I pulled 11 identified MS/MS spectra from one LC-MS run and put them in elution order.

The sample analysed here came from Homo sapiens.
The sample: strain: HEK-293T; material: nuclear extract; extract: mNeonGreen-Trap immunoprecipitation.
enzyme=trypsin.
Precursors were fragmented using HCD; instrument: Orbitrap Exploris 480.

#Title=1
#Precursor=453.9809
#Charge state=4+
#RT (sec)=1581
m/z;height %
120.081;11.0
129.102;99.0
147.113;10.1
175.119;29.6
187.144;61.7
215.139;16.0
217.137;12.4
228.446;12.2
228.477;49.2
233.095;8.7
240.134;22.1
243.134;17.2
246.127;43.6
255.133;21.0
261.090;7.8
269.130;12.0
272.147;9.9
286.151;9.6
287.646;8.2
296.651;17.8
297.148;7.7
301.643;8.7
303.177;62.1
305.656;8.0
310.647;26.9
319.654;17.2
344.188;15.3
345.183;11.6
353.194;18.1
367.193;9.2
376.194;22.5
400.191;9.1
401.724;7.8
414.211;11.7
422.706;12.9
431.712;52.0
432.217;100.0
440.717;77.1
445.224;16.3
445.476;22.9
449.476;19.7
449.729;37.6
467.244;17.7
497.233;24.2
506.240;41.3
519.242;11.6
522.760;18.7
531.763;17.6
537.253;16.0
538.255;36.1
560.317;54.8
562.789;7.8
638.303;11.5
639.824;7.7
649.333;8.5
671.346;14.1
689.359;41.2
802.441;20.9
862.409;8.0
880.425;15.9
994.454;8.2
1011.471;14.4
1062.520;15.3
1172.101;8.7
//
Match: ENRHTIEMIEKEQR
How sure: 0.99
Also possible: none
Modified residues: none
Molecular formula: C74H125N25O26S
Monoisotopic mass: 1811.8948 Da
Protein match: PHD finger protein 3 (PHF3, Q92576)
Ions assigned:
175.119  y1
187.144  internal TI-CO
215.139  internal TI
233.095  internal EM-CO
243.134  internal IE
261.090  internal EM
269.130  b4++
272.147  y4-NH3++
286.151  y2-NH3
303.177  y2
310.647  b5-H2O++
319.654  b5++
345.183  y5++
367.193  b6-H2O++
376.194  b6++
400.191  b3
401.724  y6++
414.211  y3-H2O
431.712  b7-H2O++
432.217  y3
440.717  b7++
449.476  prec-H2O++++
449.729  prec-NH3++++
467.244  y7++
497.233  b8-H2O++
506.240  b8++
519.242  b4-H2O
522.760  y8-H2O++
531.763  y8++
537.253  b4
560.317  y4
562.789  b9++
638.303  b5
671.346  y5-H2O
689.359  y5
802.441  y6
862.409  b7-H2O
880.425  b7
994.454  b8-NH3
1011.471  b8
1062.520  y8

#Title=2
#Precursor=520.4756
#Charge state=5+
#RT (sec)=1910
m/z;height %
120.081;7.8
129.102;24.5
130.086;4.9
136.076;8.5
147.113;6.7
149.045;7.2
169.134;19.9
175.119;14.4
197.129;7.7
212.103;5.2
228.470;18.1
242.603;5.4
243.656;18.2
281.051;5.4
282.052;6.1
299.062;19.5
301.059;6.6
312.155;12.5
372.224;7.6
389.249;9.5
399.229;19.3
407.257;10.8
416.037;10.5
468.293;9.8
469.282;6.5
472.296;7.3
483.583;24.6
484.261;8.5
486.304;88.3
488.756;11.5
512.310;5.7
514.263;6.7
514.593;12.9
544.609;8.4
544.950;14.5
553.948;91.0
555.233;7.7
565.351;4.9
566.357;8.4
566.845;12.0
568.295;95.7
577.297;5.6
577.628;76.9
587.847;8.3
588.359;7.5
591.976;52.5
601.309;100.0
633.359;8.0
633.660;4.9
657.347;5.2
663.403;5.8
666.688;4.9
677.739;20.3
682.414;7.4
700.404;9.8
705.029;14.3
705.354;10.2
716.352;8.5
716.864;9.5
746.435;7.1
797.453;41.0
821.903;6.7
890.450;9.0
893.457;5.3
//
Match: AREEGRAPEQRPAPNAAPVDPTLR
How sure: 0.90
Also possible: none
Modified residues: none
Molecular formula: C109H180N38O36
Monoisotopic mass: 2597.3422 Da
Protein match: Parafibromin (CDC73, Q6P1J9)
Ions assigned:
169.134  internal PV-CO
175.119  y1
197.129  internal PV
212.103  internal PN
243.656  y4++
312.155  internal PVD
372.224  y3-NH3
389.249  y3
399.229  y7++
468.293  y4-H2O
469.282  y4-NH3
483.583  b13+++
486.304  y4
553.948  b15+++
577.628  b16+++
601.309  b17+++
633.660  b18+++
666.688  b19+++
700.404  y6
705.029  b20+++
716.352  b13-NH3++
797.453  y7
821.903  b15-NH3++

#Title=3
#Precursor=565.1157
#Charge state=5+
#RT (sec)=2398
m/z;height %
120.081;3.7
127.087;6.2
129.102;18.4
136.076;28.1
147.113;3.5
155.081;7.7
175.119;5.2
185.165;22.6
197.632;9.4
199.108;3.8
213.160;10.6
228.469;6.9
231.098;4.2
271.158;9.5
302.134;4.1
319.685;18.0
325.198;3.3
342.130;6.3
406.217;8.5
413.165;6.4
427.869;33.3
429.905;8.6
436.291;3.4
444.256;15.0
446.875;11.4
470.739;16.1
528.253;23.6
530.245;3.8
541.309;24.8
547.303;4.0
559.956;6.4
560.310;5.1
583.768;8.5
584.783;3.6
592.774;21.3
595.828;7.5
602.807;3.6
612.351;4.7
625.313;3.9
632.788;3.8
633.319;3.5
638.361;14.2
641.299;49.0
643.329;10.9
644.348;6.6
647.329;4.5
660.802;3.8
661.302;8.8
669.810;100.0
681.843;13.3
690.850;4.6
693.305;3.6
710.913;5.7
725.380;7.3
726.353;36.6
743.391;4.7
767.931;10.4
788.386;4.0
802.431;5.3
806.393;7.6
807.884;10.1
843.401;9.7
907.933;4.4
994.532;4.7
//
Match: ARPPPPSTLLRPHNPPGPVPM(ox)APRPR
How sure: 0.90
Also possible: none
Modified residues: oxidation on M21
Molecular formula: C126H205N41O31S
Monoisotopic mass: 2820.5446 Da
Protein match: Zinc finger protein 48 (ZNF48, Q96MX3)
Ions assigned:
175.119  y1
325.198  b3
429.905  y12+++
547.303  y10++
595.828  y11++
612.351  y12-CH4SO++
644.348  y12++
710.913  b13++
743.391  y6
767.931  b14++

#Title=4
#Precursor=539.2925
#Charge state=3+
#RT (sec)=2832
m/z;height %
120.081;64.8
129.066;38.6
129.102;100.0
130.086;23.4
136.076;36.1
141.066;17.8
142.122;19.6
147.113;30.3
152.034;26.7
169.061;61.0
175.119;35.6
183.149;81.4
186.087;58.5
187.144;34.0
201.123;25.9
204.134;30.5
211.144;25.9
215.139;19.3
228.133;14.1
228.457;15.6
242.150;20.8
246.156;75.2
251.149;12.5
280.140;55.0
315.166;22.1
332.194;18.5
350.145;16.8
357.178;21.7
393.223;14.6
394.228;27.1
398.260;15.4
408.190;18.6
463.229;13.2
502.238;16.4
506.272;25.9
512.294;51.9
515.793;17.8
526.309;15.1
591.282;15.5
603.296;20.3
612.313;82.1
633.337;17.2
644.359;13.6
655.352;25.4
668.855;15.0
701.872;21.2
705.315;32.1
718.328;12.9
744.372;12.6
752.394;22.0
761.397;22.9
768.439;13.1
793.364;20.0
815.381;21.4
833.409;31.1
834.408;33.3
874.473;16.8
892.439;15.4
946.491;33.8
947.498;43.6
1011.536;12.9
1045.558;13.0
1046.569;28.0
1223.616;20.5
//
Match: LTDLQVIKNETDAR
How sure: 0.99
Also possible: none
Modified residues: none
Molecular formula: C68H118N20O25
Monoisotopic mass: 1614.8577 Da
Protein match: Nesprin-2 (SYNE2, Q8WXH0)
Ions assigned:
175.119  y1
187.144  a2
215.139  b2
246.156  y2
705.315  y6
833.409  y7
834.408  y7 iso1
946.491  y8
1045.558  y9

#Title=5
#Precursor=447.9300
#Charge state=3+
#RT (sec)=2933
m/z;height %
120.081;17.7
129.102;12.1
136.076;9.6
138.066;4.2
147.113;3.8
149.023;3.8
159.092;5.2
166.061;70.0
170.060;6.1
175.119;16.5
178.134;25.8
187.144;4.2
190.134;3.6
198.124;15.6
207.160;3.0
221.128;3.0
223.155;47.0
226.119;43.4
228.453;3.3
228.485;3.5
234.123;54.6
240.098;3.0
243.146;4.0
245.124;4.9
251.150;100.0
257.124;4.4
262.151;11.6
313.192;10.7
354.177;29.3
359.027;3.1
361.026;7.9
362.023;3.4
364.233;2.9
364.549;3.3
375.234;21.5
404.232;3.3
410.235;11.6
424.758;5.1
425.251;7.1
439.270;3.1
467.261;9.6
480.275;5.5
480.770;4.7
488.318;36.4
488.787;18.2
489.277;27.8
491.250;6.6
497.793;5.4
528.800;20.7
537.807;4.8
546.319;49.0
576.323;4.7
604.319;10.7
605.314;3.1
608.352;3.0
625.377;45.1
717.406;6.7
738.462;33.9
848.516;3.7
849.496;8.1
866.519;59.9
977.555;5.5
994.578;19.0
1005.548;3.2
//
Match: QLNRLLGVSWR
How sure: 0.85
Also possible: QLNRLLGVWSR [0.05]
Modified residues: none
Molecular formula: C60H100N20O15
Monoisotopic mass: 1340.7677 Da
Protein match: Testis-expressed protein 10 (TEX10, Q9NXF1)
Ions assigned, taking the likeliest candidate:
159.092  imm W
175.119  y1
313.192  b5++
439.270  b8-NH3++
604.319  y5
608.352  b5-NH3
625.377  b5
717.406  y6
738.462  b6

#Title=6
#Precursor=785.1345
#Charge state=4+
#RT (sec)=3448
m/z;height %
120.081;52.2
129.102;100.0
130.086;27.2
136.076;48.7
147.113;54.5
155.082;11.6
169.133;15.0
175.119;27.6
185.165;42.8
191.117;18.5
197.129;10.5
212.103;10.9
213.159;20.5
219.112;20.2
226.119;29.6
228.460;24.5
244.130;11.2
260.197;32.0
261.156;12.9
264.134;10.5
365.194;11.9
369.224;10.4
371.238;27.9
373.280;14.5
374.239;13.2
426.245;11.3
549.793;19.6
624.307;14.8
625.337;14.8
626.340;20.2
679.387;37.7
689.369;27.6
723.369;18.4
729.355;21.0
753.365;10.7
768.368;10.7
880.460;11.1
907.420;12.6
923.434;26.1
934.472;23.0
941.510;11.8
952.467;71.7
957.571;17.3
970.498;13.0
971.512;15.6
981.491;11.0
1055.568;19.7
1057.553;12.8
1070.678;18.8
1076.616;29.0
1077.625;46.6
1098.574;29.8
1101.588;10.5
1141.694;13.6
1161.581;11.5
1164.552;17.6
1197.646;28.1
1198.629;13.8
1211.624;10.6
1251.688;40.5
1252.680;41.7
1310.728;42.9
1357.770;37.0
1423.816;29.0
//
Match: FAIYRWDPDKAGDKPHMQTYEVDLNK
How sure: 0.90
Also possible: none
Modified residues: none
Molecular formula: C142H209N37O42S
Monoisotopic mass: 3136.5077 Da
Protein match: Succinate dehydrogenase [ubiquinone] iron-sulfur subunit, mitochondrial (SDHB, P21912)
Ions assigned:
120.081  imm F
129.102  y1-H2O
130.086  y1-NH3
136.076  imm Y
147.113  y1
191.117  a2
219.112  b2
244.130  y2-NH3
261.156  y2
374.239  y3
729.355  y19+++
753.365  b19+++
768.368  b13++
952.467  b7
981.491  y8
1164.552  b9
Probable second peptide in the scan: QRHELLLGAGSGPGAGQQQATPGALLQAGPPR (4+), giving y1 175.119, y3 369.224, y4 426.245, y6 625.337, y11 1076.616

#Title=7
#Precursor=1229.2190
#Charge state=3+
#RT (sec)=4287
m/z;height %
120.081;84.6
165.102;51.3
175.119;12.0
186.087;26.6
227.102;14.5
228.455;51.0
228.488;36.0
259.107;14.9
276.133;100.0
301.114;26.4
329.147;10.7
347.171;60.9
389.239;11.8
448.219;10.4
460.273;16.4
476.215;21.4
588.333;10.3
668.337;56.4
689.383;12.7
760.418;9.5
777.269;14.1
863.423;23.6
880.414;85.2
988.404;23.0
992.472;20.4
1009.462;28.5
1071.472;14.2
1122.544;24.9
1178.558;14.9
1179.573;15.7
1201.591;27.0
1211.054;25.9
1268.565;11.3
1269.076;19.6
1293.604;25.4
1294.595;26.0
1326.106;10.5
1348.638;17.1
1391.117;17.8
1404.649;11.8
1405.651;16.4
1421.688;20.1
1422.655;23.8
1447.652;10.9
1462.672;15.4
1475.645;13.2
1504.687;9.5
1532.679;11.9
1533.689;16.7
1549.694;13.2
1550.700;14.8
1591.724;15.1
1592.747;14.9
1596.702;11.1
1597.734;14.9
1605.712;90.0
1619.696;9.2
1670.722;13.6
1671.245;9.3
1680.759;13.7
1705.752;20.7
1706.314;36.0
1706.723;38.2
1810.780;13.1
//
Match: FQAEPYGLEDDTRSLAADDEGGPELEPDYGTATR
How sure: 0.99
Also possible: none
Modified residues: none
Molecular formula: C157H233N41O62
Monoisotopic mass: 3684.6340 Da
Protein match: Splicing regulator ARVCF (ARVCF, O00192)
Ions assigned:
120.081  imm F
165.102  y3-H2O++
175.119  y1
227.102  internal EP
259.107  b2-NH3
276.133  b2
329.147  internal QAE
347.171  b3
448.219  a4
476.215  b4
668.337  y6
880.414  y8
1009.462  y9
1122.544  y10
1211.054  y23++
1268.565  y24++
1269.076  y24++ iso1
1326.106  y25++
1348.638  y12
1405.651  y13
1462.672  y14
1475.645  y28++
1504.687  b13-H2O
1591.724  y15
1596.702  y30-H2O++
1605.712  y30++
1619.696  b30++
1705.752  b32++
1706.723  y16

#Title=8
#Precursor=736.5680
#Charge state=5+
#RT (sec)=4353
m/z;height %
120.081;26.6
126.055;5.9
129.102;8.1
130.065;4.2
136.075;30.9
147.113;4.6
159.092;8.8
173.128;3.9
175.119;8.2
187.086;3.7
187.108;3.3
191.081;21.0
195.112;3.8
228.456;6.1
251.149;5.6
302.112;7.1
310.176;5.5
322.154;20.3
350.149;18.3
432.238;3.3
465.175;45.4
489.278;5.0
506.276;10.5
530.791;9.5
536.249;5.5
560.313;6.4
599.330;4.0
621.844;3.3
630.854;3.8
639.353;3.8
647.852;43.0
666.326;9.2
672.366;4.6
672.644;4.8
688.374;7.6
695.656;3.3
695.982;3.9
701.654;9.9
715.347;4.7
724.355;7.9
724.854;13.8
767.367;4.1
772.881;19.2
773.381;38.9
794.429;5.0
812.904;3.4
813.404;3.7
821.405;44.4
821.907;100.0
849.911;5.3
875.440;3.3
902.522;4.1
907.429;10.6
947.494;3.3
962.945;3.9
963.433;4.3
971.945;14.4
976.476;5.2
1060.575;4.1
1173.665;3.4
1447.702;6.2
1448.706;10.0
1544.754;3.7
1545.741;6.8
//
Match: LHLKEDPNLISVNNFEDCSLCPSVPIEHGFRR
How sure: 0.90
Also possible: none
Modified residues: none
Molecular formula: C161H252N46O49S2
Monoisotopic mass: 3677.8083 Da
Protein match: Protein TASOR (TASOR, Q9UK61)
Ions assigned:
120.081  imm F
175.119  y1
251.149  b2
432.238  y11+++
506.276  y8++
530.791  b9++
599.330  y10++
621.844  b11-H2O++
630.854  b11++
647.852  y11++
672.366  y5
794.429  b14++
947.494  b8
1060.575  b9
1173.665  b10
Probable second peptide in the scan: YWDVPPPGFEHITPMQYK (3+), giving y1 147.113, y2 310.176, b2 350.149, b3 465.175, y5 666.326, y12 1447.702, y13 1544.754

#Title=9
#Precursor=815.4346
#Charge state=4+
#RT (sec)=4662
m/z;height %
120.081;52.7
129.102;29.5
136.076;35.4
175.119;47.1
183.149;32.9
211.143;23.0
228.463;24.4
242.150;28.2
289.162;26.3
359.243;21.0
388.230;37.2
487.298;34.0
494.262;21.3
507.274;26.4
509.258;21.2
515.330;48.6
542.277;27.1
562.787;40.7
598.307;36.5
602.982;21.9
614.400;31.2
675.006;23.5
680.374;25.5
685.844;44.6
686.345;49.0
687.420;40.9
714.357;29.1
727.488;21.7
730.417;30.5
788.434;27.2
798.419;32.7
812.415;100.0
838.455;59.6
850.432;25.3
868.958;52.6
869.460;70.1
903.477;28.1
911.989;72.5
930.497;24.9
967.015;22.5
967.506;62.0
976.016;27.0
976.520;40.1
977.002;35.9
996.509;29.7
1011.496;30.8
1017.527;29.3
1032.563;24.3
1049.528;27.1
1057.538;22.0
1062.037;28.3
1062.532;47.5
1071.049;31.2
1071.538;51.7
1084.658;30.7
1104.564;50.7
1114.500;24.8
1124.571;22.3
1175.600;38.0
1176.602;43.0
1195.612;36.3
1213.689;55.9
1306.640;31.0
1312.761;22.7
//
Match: ISTHIQTSQQALQFTDFVENDKLVGVALR
How sure: 0.99
Also possible: none
Modified residues: none
Molecular formula: C144H232N40O46
Monoisotopic mass: 3257.7044 Da
Protein match: DNA cross-link repair 1A protein (DCLRE1A, Q6PJP8)
Ions assigned:
120.081  imm F
175.119  y1
359.243  y3
515.330  y5
562.787  b10++
598.307  b11++
614.400  y6
680.374  b6
727.488  y7
730.417  y13++
838.455  y15++
903.477  y16-NH3++
911.989  y16++
967.015  y17-H2O++
967.506  b26+++
976.016  y17++
976.520  y17++ iso1
996.509  b9
1032.563  y18++
1084.658  y10
1124.571  b10
1195.612  b11
1213.689  y11
1312.761  y12
Probable second peptide in the scan: RVETSEHFRIDGPVISESTPIAETIMASSNESLVVNR (5+), giving y2 289.162, y3 388.230, y4 487.298, y6 687.420, y8 930.497, y9 1017.527, y10 1104.564, y11 1175.600, y12 1306.640

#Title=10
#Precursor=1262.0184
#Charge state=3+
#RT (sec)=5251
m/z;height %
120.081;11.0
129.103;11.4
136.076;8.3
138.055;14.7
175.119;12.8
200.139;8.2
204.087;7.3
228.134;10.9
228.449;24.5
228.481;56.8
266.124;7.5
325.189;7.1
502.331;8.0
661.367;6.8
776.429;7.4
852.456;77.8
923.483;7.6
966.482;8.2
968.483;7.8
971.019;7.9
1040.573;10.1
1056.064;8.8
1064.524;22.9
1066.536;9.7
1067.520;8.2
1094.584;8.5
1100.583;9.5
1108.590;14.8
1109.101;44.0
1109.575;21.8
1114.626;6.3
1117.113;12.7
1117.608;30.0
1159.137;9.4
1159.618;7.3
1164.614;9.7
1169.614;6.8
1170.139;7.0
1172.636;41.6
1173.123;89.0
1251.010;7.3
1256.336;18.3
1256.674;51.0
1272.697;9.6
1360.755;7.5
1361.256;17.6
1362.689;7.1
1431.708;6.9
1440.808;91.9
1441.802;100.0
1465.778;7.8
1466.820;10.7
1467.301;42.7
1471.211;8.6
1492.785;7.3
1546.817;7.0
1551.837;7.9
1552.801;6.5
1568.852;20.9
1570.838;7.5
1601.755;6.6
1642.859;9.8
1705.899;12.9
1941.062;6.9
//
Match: GPLAIREDPDKGVVVQGLSFHQPASAEQLLEILTR
How sure: 0.90
Also possible: none
Modified residues: none
Molecular formula: C168H275N47O52
Monoisotopic mass: 3783.0319 Da
Protein match: Kinesin-like protein KIF18B (KIF18B, Q86Y91)
Ions assigned:
120.081  imm F
175.119  y1
502.331  y4
776.429  y14-NH3++
852.456  b8
1064.524  b10
1108.590  b21++
1114.626  y9
1172.636  b22++
1256.336  prec-NH3+++
1256.674  b24++
1272.697  y11
1360.755  y25++
1361.256  y25++ iso1
1440.808  y13
1441.802  y13 iso1
1466.820  y27++
1551.837  y14-NH3
1568.852  y14
1705.899  y15

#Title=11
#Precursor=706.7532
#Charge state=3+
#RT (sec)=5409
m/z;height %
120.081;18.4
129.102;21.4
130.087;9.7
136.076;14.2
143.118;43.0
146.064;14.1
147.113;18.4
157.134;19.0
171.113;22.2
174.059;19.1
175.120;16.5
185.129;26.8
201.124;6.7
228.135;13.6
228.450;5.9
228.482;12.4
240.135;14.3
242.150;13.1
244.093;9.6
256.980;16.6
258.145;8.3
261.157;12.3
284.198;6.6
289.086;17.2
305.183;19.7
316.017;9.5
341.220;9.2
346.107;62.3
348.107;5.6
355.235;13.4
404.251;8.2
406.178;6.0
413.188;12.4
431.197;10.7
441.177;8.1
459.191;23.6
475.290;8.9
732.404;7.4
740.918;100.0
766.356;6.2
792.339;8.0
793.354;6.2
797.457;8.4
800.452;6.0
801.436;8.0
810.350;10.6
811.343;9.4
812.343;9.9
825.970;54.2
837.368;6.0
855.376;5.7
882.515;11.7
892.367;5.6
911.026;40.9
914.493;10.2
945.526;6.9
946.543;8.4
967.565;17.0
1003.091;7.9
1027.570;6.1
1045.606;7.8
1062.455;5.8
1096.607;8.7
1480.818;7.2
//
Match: IALGLGIPASATVAYILYRR
How sure: 0.90
Also possible: none
Modified residues: none
Molecular formula: C99H164N26O25
Monoisotopic mass: 2117.2361 Da
Protein match: Tudor and KH domain-containing protein (TDRKH, Q9Y2W6)
Ions assigned:
136.076  imm Y
157.134  a2
175.120  y1
185.129  b2
228.135  internal GLG
242.150  internal ALG
284.198  internal LGL
341.220  internal LGLG
355.235  b4
732.404  y13-NH3++
740.918  y13++
797.457  y14++
825.970  y15++
882.515  y16++
911.026  y17++
967.565  y18++
1003.091  y19++
1480.818  y13